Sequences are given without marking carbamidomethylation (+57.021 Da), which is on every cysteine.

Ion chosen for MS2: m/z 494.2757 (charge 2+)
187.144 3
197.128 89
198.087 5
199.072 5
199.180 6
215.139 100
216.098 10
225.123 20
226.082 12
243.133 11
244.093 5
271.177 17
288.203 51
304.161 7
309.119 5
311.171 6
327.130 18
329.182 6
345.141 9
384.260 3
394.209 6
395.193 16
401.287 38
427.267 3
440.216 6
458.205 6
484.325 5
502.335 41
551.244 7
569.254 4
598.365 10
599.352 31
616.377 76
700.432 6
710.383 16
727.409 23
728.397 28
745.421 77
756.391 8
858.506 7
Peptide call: ELENTLIR
P(correct): 99%
Not ruled out: -
Error: -2.8 ppm
Intensity explained: 76%
Bonds covered: 6 of 7
Protein: Dynein heavy chain (LMXM_33_3880, E9B5I1)
Order not shown by the fragments: I7-R8
Labelled peaks: 288.203 y2; 401.287 y3; 502.335 y4; 616.377 y5; 745.421 y6; 858.506 y7; 243.133 b2; 271.177 y2-NH3; 384.260 y3-NH3; 484.325 y4-H2O; 598.365 y5-H2O; 599.352 y5-NH3; 727.409 y6-H2O; 728.397 y6-NH3; 225.123 b2-H2O; 569.254 b5-H2O; 215.139 a2; 198.087 internal NT-H2O; 216.098 internal NT; 226.082 internal EN-H2O; 244.093 internal EN; 311.171 internal NTL-H2O; 327.130 internal ENT-H2O; 329.182 internal NTL; 345.141 internal ENT

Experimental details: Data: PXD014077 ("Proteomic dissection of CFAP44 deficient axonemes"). The sample was taken from Leishmania mexicana MHOM/GT/2001/U1103. Experimental condition: strain: MHOM/GT/2001/U1103 Cas9 T7; material: flagellar skeletons (axonemes) of promastigotes; genotype: parental (Cas9 T7); extract: detergent- and salt-insoluble flagellar skeleton fraction. The peptides result from digestion with trypsin. The peptide ions were fragmented by HCD; the mass spectrometer was Q Exactive.